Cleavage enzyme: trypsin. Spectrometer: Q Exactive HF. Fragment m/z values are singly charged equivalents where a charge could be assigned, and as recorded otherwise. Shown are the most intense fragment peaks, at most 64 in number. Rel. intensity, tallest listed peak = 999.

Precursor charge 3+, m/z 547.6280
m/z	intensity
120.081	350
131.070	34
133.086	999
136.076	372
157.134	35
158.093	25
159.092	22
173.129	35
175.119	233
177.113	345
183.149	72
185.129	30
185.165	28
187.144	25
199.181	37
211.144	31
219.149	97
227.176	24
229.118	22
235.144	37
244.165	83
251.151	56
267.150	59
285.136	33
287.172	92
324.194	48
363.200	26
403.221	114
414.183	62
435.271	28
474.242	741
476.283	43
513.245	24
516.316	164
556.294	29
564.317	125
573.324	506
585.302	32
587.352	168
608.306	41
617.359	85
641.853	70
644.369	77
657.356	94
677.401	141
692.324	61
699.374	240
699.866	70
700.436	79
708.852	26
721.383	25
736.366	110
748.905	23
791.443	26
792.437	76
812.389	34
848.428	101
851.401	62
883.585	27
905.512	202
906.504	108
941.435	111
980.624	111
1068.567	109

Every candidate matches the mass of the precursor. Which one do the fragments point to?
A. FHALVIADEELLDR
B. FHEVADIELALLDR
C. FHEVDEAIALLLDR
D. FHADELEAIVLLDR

The peptide is FHEVADIELALLDR (B). b and y ions matched in the spectrum: 3 for A, 9 for B, 7 for C and 3 for D.

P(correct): 99%
Fragment matches:
  120.081 imm(F)
  158.093 y1-NH3+
  175.119 y1+
  285.136 b2+
  414.183 b3+
  513.245 b4+
  516.316 y4+
  587.352 y5+
  700.436 y6+
  812.389 b7+
  941.435 b8+